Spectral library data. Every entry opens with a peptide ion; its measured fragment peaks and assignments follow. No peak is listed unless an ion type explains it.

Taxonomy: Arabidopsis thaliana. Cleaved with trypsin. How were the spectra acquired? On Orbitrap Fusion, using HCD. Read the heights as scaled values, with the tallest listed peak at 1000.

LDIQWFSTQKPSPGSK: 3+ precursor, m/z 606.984
120.081 (241) "F immonium"
129.102 (230) "y1-H2O"
201.123 (774) "a2"
229.118 (1000) "b2"
242.149 (383) "int(IQ)"
357.178 (262) "int(DIQ)"
388.220 (523) "y4"
508.771 (246) "y10++"
572.305 (970) "y6"
582.309 (415) "y11++"
675.348 (679) "y12++"
675.850 (966) "y12++ M+1"
700.396 (533) "y7"
730.371 (262) "y13-H2O++"
730.870 (989) "y13-NH3++"
739.376 (348) "y13++"
739.875 (351) "y13++ M+1"
795.923 (275) "y14++"
853.429 (234) "y15++"
853.931 (307) "y15++ M+1"
929.516 (220) "y9"
1016.543 (570) "y10"
1163.603 (429) "y11"
Posterior probability: 99%

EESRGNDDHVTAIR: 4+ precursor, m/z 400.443
102.054 (70) "a1"
110.071 (805) "H immonium"
112.086 (50) "R-NH3 immonium"
158.092 (69) "y1-NH3"
173.091 (45) "int(TA)"
175.118 (347) "y1"
241.081 (123) "b2-H2O"
253.092 (109) "int(DH)"
271.176 (142) "y2-NH3"
288.203 (102) "y2"
328.112 (41) "b3-H2O"
348.711 (136) "y6++"
359.240 (237) "y3"
368.122 (58) "int(DDH)"
406.224 (47) "y7++"
442.280 (43) "y4-H2O"
460.287 (1000) "y4"
463.737 (65) "y8++"
484.215 (57) "b4-H2O"
541.344 (42) "y5-H2O"
559.355 (552) "y5"
696.416 (49) "y6"
885.331 (64) "b8-H2O"
886.323 (44) "b8-NH3"
Posterior probability: 99%

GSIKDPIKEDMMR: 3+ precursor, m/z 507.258
117.065 (47) "a2"
145.060 (68) "b2"
175.118 (269) "y1"
183.148 (447) "int(PI-CO)"
211.143 (121) "int(PI)"
213.086 (45) "int(DP)"
240.133 (137) "b3-H2O"
242.185 (111) "int(IK)"
244.128 (455) "int(KD)"
306.158 (88) "y2"
357.212 (104) "int(IKD)"
396.671 (123) "y6-NH3++"
405.184 (228) "y6++"
437.198 (483) "y3"
454.264 (66) "int(IKDP)"
461.726 (47) "y7++"
483.254 (294) "b5-H2O"
501.264 (736) "b5"
501.586 (76) "parent-NH3+++"
510.253 (562) "y8++"
552.224 (477) "y4"
567.764 (130) "y9++"
580.307 (60) "b6-H2O"
598.314 (139) "b6"
631.812 (213) "y10++"
632.316 (267) "y10++ M+1"
663.254 (65) "y5-H2O"
681.267 (1000) "y5"
688.359 (57) "y11++"
688.857 (78) "y11++ M+1"
693.392 (62) "b7-H2O"
711.404 (141) "b7"
809.361 (904) "y6"
922.445 (174) "y7"
1019.495 (197) "y8"
Posterior probability: 99%